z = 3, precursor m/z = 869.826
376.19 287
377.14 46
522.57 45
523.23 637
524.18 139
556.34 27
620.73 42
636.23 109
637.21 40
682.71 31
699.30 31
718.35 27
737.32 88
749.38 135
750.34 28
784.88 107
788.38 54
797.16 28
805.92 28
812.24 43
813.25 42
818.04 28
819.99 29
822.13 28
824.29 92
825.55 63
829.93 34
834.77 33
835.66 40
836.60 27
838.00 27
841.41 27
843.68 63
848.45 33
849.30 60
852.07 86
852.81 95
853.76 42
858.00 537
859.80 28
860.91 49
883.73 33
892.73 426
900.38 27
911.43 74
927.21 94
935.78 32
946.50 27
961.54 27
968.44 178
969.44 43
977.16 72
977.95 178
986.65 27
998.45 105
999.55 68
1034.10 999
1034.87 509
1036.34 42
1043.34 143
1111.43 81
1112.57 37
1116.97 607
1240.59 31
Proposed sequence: [TMT6plex]-INEILSVLEQEAQSSTLFK[TMT6plex]
Posterior probability: 0.99
Runners-up: n/a
PTMs: a TMT 6/10/11-plex tag on the N-terminus and a TMT 6/10/11-plex tag on K19; Calculated mass: 2606.4573 Da; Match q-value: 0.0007; Protein's organism: Mus musculus; Order not fixed by the main ion series: I1-I4, L5-V7, Q10-E11
Assigned peaks: 376.19 -> y1 | 377.14 -> y1 isotope | 523.23 -> y2 | 524.18 -> y2 isotope | 636.23 -> y3 | 637.21 -> y3 isotope | 699.30 -> b4 | 737.32 -> y4 | 749.38 -> b11++ | 784.88 -> b12++ | 824.29 -> y5 | 892.73 -> b14++ | 911.43 -> y6 | 977.95 -> b16-H2O++ or b16-NH3++ | 998.45 -> b7 | 999.55 -> b7 isotope | 1034.10 -> b17-H2O++ | 1043.34 -> b17++ | 1111.43 -> b8 | 1112.57 -> b8 isotope | 1116.97 -> b18++ | 1240.59 -> b9

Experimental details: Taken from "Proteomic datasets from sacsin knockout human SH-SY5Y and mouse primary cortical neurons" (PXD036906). Source species: Mus musculus. The digestion used trypsin. Frag. method: CID. The fragment scans are low resolution (about ±0.5 m/z).